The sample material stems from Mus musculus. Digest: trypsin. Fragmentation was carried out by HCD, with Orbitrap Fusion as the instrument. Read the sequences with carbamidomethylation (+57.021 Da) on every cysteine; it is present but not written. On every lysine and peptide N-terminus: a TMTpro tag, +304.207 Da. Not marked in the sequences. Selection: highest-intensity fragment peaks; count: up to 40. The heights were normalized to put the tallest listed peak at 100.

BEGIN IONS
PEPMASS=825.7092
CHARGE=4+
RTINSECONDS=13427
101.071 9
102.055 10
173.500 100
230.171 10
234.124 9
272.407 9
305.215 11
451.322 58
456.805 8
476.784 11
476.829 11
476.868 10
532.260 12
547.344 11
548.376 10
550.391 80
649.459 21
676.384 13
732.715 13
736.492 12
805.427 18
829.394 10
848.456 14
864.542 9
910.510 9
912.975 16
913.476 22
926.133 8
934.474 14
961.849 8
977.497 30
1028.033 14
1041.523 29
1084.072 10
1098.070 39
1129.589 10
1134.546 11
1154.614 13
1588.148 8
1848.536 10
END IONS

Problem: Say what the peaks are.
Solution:
ion	m/z
y1+	451.322
y2+	550.391
y3+	649.459
y4+	736.492
y5+	864.542
b2+	547.344
b3+	676.384
b4+	805.427
b5+	934.474
b7+	1134.546
b9++	848.456
b10++	912.975
b11++	977.497
b12++	1041.523
b13++	1098.070
b14++	1154.614
Imm-Q	101.071
Imm-E	102.055
tag ion	305.215
b10++ isotope	913.476

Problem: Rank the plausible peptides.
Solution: ELEEEEAEKEEQLLQQSVVK
Confidence: secure

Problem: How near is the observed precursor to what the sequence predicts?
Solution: The deviation from the calculated m/z of 825.7064 is +3.4 ppm.